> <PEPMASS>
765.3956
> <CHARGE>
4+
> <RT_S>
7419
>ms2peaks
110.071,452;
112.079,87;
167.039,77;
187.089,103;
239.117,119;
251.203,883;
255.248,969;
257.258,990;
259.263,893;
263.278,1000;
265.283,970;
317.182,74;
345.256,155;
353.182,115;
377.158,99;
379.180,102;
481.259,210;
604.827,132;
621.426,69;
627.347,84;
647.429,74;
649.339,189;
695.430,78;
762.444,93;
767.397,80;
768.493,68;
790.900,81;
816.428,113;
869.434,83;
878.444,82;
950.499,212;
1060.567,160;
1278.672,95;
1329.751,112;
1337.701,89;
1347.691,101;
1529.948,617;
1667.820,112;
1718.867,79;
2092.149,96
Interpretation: (tmtpro)-FAAEHTVFASNTSSLQITSIANSTTR
Probability correct: 0.90
Mods: a TMTpro tag on the N-terminus
Chemical formula: C126[13C]7H213N35[15N]2O45
Precursor error: -5.2 ppm
Explained intensity: 14%
Bonds covered: 6 of 25
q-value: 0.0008
Order not fixed by the main ion series: F1-T6, F8-A9, S10-T12, S14-I17, T18-R26
Peaks accounted for: imm. H = 110.071, b6^2 = 481.259, b12^2 = 790.900, y9 = 950.499, b7 = 1060.567, b9 = 1278.672, b10-H2O = 1347.691, b13 = 1667.820

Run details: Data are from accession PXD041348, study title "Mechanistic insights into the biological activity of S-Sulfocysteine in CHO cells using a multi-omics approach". Biological source: Cricetulus griseus. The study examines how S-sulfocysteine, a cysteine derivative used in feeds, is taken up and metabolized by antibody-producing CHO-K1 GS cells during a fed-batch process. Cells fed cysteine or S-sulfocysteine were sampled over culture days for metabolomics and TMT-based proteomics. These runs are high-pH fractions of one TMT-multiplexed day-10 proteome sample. Experimental condition: run type: fraction series; strain: CHO-K1 GS; material: cells; extract: tryptic peptides, high pH reversed-phase fraction; fraction: fraction 4. The protease used was trypsin. The instrument in this experiment was timsTOF Pro.